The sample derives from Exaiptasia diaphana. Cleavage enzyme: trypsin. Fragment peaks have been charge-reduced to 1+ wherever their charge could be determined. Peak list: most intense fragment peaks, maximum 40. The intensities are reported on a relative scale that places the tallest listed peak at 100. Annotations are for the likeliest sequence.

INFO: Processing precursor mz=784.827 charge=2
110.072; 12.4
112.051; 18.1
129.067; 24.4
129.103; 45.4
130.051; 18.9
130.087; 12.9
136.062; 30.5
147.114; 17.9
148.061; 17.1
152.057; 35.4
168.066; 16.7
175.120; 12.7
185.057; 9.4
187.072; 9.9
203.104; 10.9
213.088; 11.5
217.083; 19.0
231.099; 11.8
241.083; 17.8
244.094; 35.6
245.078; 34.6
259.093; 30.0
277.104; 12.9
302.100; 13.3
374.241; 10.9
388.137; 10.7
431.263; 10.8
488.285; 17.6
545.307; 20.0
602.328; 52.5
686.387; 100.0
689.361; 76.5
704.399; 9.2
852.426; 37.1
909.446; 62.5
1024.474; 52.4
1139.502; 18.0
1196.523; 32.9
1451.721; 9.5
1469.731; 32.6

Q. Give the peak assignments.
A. 147.114 is y1, 374.241 is y4, 431.263 is y5, 488.285 is y6, 545.307 is y7, 602.328 is y8, 689.361 is y9, 852.426 is y10, 909.446 is y11, 1024.474 is y12, 1139.502 is y13, 1196.523 is y14, 129.067 is b2, 244.094 is b3, 129.103 is y1-H2O, 130.087 is y1-NH3, 187.072 is int AD, 217.083 is int DE-CO, 245.078 is int DE, 302.100 is int DEG

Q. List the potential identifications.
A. GADEGDN(deam)GYSGGGGGGLK
Certainty: almost certain

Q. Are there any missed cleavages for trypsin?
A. No site was missed.

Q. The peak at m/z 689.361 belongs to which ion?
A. The ion at m/z 689.361 is y9, corresponding to the last 9 residues (SGGGGGGLK), charge 1+.

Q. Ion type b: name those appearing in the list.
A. b2 and b3.

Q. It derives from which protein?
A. Uncharacterized protein (A0A913X2H0), residues 414 to 431.